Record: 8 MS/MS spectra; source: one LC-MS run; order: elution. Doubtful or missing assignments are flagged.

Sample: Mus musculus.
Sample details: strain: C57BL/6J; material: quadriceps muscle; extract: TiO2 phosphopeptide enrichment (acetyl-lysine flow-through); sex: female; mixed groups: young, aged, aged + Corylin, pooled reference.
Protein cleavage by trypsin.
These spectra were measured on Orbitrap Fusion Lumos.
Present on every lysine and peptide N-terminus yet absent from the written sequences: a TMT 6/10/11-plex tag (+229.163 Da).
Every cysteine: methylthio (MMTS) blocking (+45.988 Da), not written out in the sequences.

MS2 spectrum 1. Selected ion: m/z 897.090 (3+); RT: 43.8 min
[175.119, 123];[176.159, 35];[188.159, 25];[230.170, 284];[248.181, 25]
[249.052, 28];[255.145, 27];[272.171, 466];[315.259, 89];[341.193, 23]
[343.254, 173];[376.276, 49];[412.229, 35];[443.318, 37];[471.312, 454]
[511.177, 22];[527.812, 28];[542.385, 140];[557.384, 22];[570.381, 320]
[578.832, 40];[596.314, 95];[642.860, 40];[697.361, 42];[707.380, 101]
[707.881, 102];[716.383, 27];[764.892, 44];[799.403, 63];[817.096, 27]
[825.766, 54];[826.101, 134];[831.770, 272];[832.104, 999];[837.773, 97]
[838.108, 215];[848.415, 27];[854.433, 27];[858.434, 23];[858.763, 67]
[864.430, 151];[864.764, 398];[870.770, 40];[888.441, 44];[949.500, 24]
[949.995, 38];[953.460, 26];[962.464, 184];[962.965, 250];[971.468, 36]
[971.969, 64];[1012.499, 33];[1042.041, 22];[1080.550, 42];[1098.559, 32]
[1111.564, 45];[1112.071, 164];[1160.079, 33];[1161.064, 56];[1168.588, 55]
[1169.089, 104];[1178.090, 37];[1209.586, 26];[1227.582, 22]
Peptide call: LQVPGGDS(ph)DEETKTPSAS(ph)PR
Chance of being right: 0.98
PTMs: phosphorylation on S8 and phosphorylation on S18
Organism: Mus musculus
Measured neutral mass: 2688.248 Da
Order taken from the database: P4-S18
Assigned peaks: 175.119 y1 | 272.171 y2 | 343.254 b1 | 471.312 b2 | 570.381 b3 | 255.145 y2-NH3 | 341.193 y3-H3PO4 | 412.229 y4-H3PO4 | 596.314 y6-H3PO4 | 697.361 y7-H3PO4 | 527.812 y8-H3PO4^2+ | 642.860 y10-H3PO4^2+ | 707.380 y11-H3PO4^2+ | 764.892 y12-H3PO4^2+ | 1080.550 b9-H3PO4 | 1209.586 b10-H3PO4 | 949.500 b14-H3PO4^2+ | 315.259 a1 | 443.318 a2 | 542.385 a3 | 864.430 parent-H3PO4^3+ | 230.170 tag ion | 707.881 y11-H3PO4^2+ 13C | 864.764 parent-H3PO4^3+ 13C | 949.995 b14-H3PO4^2+ 13C

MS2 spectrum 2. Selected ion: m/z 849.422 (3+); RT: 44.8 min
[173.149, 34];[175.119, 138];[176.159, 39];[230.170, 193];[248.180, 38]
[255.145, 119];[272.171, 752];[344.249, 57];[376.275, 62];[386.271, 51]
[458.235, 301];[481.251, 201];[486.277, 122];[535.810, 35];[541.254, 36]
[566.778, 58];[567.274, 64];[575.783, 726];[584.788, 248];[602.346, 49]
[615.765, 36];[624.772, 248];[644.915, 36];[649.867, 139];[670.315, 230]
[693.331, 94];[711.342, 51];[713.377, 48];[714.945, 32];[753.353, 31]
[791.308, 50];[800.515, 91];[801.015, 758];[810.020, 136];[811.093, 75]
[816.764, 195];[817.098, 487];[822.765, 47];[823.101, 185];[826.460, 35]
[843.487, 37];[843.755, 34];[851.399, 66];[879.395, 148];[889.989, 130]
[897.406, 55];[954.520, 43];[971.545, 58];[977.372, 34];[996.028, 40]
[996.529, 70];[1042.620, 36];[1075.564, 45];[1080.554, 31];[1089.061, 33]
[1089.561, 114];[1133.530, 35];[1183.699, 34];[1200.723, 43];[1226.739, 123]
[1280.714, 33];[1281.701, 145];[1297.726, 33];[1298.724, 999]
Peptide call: RSEGALQVLDPGSRT(ph)PDGEPR
Chance of being right: 0.90
Also possible: RSEGALQVLDPGS(ph)RTPDGEPR, probability 0.05
Same sequence; the site is what is uncertain.
PTMs: phosphorylation on T15
Organism: Mus musculus
Measured neutral mass: 2545.244 Da
Order taken from the database: S2-E3, G4-L6, P11-T15, P16-D17, G18-E19
Assigned peaks (first sequence): 175.119 y1 | 272.171 y2 | 458.235 y4 | 670.315 y6 | 624.772 y11^2+ | 386.271 b1 | 602.346 b3 | 843.487 b6 | 971.545 b7 | 486.277 b7^2+ | 535.810 b8^2+ | 1183.699 b9 | 1298.724 b10 | 649.867 b10^2+ | 255.145 y2-NH3 | 753.353 y7-H3PO4 | 575.783 y11-H3PO4^2+ | 615.765 y11-H2O^2+ | 713.377 b5-NH3 | 826.460 b6-NH3 | 954.520 b7-NH3 | 1280.714 b10-H2O | 1281.701 b10-NH3 | 889.989 b15-H3PO4^2+ | 996.028 b17-H3PO4^2+ | 1089.061 b19-H3PO4^2+ | 816.764 parent-H3PO4^3+ | 843.755 parent-NH3^3+ | 230.170 tag ion | 817.098 parent-H3PO4^3+ 13C | 996.529 b17-H3PO4^2+ 13C

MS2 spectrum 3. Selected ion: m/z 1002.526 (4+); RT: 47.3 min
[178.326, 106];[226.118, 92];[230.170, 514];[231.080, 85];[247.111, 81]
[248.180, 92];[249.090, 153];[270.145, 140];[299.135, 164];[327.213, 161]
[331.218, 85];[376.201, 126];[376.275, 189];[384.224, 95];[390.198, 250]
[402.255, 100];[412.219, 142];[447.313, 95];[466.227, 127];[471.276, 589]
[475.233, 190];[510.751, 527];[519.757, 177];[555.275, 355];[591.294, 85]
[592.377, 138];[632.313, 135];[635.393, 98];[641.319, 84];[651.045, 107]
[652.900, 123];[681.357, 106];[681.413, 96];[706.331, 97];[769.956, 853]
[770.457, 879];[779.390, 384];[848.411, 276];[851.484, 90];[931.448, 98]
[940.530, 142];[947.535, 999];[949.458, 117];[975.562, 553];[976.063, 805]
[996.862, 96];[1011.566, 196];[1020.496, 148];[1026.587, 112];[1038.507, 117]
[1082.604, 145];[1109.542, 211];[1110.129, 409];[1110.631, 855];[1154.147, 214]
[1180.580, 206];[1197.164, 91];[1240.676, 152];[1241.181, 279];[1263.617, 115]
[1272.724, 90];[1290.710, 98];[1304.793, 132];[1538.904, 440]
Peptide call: TAS(ph)PLSTAAATM(ox)VSSSPATPSNIPHKPSQSTAK
Chance of being right: 0.99
PTMs: phosphorylation on S3 and oxidation on M12
Organism: Mus musculus
Measured neutral mass: 4006.075 Da
Order taken from the database: S3-L5, S6-A8, T11-V13, P17-T19, P20-I23, P24-H25, P27-Q29, S30-T31
Assigned peaks: 376.275 y1 | 447.313 y2 | 635.393 y4 | 947.535 y7 | 1304.793 y8 | 652.900 y8^2+ | 1538.904 y10 | 769.956 y10^2+ | 975.562 y14^2+ | 1110.129 y17^2+ | 1197.164 y19^2+ | 1240.676 y20^2+ | 331.218 b1 | 402.255 b2 | 779.390 b5 | 1038.507 b8 | 1109.542 b9 | 1180.580 b10 | 471.276 b3-H3PO4 | 681.413 b5-H3PO4 | 848.411 b6-H2O | 949.458 b7-H2O | 940.530 b8-H3PO4 | 1020.496 b8-H2O | 1011.566 b9-H3PO4 | 1082.604 b10-H3PO4 | 1263.617 b11-H2O | 231.080 internal-TM(ox)-H2O | 247.111 internal-M(ox)V | 249.090 internal-TM(ox) | 270.145 internal-PAT | 299.135 internal-PSN | 412.219 internal-PSNI | 592.377 internal-PHK | 230.170 tag ion | 770.457 y10^2+ 13C | 976.063 y14^2+ 13C | 1110.631 y17^2+ 13C | 1241.181 y20^2+ 13C

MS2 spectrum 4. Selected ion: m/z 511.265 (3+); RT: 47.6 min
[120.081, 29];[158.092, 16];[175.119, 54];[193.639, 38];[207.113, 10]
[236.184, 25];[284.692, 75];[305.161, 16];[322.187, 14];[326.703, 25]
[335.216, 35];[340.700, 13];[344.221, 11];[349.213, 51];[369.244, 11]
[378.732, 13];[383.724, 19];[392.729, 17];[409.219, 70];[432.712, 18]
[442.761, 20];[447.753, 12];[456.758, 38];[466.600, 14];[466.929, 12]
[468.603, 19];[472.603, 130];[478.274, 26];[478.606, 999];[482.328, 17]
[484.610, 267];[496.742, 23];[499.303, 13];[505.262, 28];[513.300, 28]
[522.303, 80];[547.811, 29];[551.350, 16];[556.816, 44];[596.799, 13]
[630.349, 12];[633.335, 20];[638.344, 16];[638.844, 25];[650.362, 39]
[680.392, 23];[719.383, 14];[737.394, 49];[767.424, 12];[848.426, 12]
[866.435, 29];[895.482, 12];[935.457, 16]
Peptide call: RLS(ph)ESQLSFR
Chance of being right: 0.99
PTMs: phosphorylation on S3
Organism: Mus musculus
Measured neutral mass: 1530.773 Da
Order taken from the database: L2-S3
Assigned peaks: 175.119 y1 | 322.187 y2 | 409.219 y3 | 522.303 y4 | 650.362 y5 | 737.394 y6 | 866.435 y7 | 193.639 b1^2+ | 158.092 y1-NH3 | 305.161 y2-NH3 | 633.335 y5-NH3 | 719.383 y6-H2O | 848.426 y7-H2O | 935.457 y8-H3PO4 | 482.328 b2-NH3 | 284.692 b3-H3PO4^2+ | 349.213 b4-H3PO4^2+ | 392.729 b5-H3PO4^2+ | 432.712 b5-H2O^2+ | 456.758 b6-H3PO4^2+ | 496.742 b6-H2O^2+ | 513.300 b7-H3PO4^2+ | 556.816 b8-H3PO4^2+ | 596.799 b8-H2O^2+ | 630.349 b9-H3PO4^2+ | 478.606 parent-H3PO4^3+ | 505.262 parent-H2O^3+ | 120.081 imm(F)

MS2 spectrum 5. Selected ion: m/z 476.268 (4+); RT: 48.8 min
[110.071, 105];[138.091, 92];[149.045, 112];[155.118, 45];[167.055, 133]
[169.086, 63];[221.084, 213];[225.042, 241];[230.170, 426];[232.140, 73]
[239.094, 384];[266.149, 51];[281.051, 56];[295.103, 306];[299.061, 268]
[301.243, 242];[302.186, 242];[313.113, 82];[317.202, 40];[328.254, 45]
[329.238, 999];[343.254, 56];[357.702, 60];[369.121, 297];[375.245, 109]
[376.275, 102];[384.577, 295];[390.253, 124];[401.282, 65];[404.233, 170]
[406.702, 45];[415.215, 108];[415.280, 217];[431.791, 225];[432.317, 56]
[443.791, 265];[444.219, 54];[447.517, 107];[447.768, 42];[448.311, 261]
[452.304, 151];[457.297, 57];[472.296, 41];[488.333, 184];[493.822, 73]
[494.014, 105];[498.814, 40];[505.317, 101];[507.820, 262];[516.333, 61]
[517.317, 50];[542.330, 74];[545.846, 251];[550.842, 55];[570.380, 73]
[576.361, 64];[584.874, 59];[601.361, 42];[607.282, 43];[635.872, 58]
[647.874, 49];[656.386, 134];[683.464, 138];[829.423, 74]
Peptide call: SSIS(ph)QDLKEK
Chance of being right: 0.90
PTMs: phosphorylation on S4
Organism: Mus musculus
Measured neutral mass: 1901.043 Da
Order taken from the database: S4-Q5
Assigned peaks: 376.275 y1 | 505.317 y2 | 431.791 y3^2+ | 488.333 y4^2+ | 545.846 y5^2+ | 317.202 b1 | 404.233 b2 | 517.317 b3 | 601.361 y6-NH3^2+ | 829.423 b6-H3PO4 | 230.170 tag ion

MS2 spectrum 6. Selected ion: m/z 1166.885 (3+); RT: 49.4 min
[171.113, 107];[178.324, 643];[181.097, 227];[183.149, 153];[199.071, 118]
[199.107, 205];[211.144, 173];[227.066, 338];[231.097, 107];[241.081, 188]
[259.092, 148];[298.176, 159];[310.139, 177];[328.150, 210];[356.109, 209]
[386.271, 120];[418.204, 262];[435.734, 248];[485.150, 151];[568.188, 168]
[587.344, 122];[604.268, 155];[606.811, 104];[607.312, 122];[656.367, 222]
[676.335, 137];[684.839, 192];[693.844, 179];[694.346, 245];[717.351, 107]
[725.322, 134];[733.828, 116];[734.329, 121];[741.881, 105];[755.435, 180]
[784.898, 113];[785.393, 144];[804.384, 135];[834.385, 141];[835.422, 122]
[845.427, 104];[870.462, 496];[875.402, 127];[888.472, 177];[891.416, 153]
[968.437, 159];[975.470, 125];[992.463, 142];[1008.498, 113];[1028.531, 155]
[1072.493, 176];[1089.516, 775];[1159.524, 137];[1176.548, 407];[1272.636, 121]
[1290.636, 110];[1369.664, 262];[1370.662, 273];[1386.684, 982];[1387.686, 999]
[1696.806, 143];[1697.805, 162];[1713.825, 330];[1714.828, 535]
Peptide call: RSNS(ph)VDTGPSSSLSTPTEPLSPTSSLGEERN
Chance of being right: 0.85
Also possible: RS(ph)NSVDTGPSSSLSTPTEPLSPTSSLGEERN, probability 0.15
Same sequence; the site is what is uncertain.
PTMs: phosphorylation on S4
Organism: Mus musculus
Measured neutral mass: 3497.633 Da
Order taken from the database: S2-N3, S4-D6, T7-T15, P16-E18, P19-L20, G27-E28, E29-N31
Assigned peaks (first sequence): 418.204 y3 | 604.268 y5 | 717.351 y6 | 804.384 y7 | 891.416 y8 | 992.463 y9 | 1089.516 y10 | 1176.548 y11 | 1386.684 y13 | 693.844 y13^2+ | 1713.825 y16 | 386.271 b1 | 587.344 b3 | 968.437 b6 | 1072.493 y10-NH3 | 1159.524 y11-NH3 | 1369.664 y13-NH3 | 684.839 y13-H2O^2+ | 1696.806 y16-NH3 | 656.367 b4-H3PO4 | 755.435 b5-H3PO4 | 870.462 b6-H3PO4 | 435.734 b6-H3PO4^2+ | 1028.531 b8-H3PO4 | 606.811 b10-H3PO4^2+ | 733.828 b12-H2O^2+ | 171.113 internal-LG | 181.097 internal-TP-H2O | 183.149 internal-PL-CO | 199.107 internal-TP | 211.144 internal-PL | 231.097 internal-TE | 241.081 internal-EE-H2O | 259.092 internal-EE | 298.176 internal-PLS | 310.139 internal-PTE-H2O | 328.150 internal-PTE | 607.312 b10-H3PO4^2+ 13C | 694.346 y13^2+ 13C | 734.329 b12-H2O^2+ 13C | 1370.662 y13-NH3 13C | 1387.686 y13 13C | 1697.805 y16-NH3 13C | 1714.828 y16 13C

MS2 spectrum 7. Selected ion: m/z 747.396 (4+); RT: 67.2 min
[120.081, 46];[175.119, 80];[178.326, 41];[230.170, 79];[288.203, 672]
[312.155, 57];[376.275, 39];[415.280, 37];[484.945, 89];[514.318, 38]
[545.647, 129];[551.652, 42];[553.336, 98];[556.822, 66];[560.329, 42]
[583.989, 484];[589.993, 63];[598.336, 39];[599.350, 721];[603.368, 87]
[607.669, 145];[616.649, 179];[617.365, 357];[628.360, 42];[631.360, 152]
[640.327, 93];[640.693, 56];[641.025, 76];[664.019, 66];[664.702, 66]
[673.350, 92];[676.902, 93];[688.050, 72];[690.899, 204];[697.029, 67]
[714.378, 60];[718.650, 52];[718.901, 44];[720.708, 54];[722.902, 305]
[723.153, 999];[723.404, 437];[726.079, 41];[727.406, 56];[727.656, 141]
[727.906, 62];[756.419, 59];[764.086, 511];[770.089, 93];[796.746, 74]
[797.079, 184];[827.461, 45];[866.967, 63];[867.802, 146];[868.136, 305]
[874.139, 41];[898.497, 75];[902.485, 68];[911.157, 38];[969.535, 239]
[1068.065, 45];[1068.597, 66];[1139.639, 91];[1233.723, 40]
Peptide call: AVNNAGISRPSRIS(ph)DAVAALDPVDLR
Chance of being right: 0.50
Also possible: AVNNAGISRPS(ph)RISDAVAALDPVDLR, probability 0.45; AVNNAGIS(ph)RPSRISDAVAALDPVDLR, probability 0.05
Same sequence; the site is what is uncertain.
Organism: Mus musculus
Measured neutral mass: 2985.555 Da
Assigned peaks (first sequence): 175.119 y1 | 288.203 y2 | 599.350 y5 | 714.378 y6 | 827.461 y7 | 898.497 y8 | 969.535 y9 | 1068.597 y10 | 1139.639 y11 | 514.318 b3 | 628.360 b4 | 756.419 b6 | 556.822 b9^2+ | 484.945 b12^3+ | 616.649 b15^3+ | 640.327 b16^3+ | 673.350 b17^3+ | 697.029 b18^3+ | 720.708 b19^3+ | 796.746 b21^3+ | 722.902 parent-H3PO4^4+ | 312.155 internal-DPV | 230.170 tag ion | 723.153 parent-H3PO4^4+ 13C | 723.404 parent-H3PO4^4+ 13C2 | 797.079 b21^3+ 13C

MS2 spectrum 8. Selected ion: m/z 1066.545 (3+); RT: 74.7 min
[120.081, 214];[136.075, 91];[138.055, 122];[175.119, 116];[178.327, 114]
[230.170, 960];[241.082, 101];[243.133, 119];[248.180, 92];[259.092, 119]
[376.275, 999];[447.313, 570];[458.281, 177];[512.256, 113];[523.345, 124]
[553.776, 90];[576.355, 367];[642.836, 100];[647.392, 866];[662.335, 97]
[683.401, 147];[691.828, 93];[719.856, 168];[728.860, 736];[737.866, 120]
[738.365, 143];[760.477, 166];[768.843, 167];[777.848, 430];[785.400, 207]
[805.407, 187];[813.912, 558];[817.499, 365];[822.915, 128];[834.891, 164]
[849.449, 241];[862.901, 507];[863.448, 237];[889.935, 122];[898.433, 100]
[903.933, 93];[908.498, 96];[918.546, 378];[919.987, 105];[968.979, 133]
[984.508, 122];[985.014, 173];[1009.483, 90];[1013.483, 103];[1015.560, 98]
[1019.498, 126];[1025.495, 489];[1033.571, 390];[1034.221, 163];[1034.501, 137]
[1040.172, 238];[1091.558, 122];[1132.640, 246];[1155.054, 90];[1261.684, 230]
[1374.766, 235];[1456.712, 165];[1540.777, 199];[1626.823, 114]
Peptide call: IDRS(ph)LETEEGDLGVLEVDTGIAEAK
Chance of being right: 0.85
Also possible: IDRSLET(ph)EEGDLGVLEVDTGIAEAK, probability 0.15
Same sequence; the site is what is uncertain.
PTMs: phosphorylation on S4
Organism: Mus musculus
Measured neutral mass: 3196.613 Da
Order taken from the database: I1-D2, R3-E6, T7-E9, G10-D11, L12-G13
Assigned peaks (first sequence): 376.275 y1 | 447.313 y2 | 576.355 y3 | 647.392 y4 | 760.477 y5 | 817.499 y6 | 918.546 y7 | 1033.571 y8 | 1132.640 y9 | 1261.684 y10 | 1374.766 y11 | 908.498 y16^2+ | 458.281 b2 | 512.256 b6^2+ | 691.828 b9^2+ | 777.848 b11^2+ | 862.901 b13^2+ | 968.979 b15^2+ | 1015.560 y8-H2O | 683.401 b4-H3PO4 | 553.776 b7-H2O^2+ | 642.836 b9-H3PO4^2+ | 1456.712 b11-H3PO4 | 728.860 b11-H3PO4^2+ | 768.843 b11-H2O^2+ | 785.400 b12-H3PO4^2+ | 1626.823 b13-H3PO4 | 813.912 b13-H3PO4^2+ | 863.448 b14-H3PO4^2+ | 919.987 b15-H3PO4^2+ | 984.508 b16-H3PO4^2+ | 1091.558 b18-H3PO4^2+ | 241.082 internal-EE-H2O | 243.133 internal-LE | 259.092 internal-EE | 230.170 tag ion | 985.014 b16-H3PO4^2+ 13C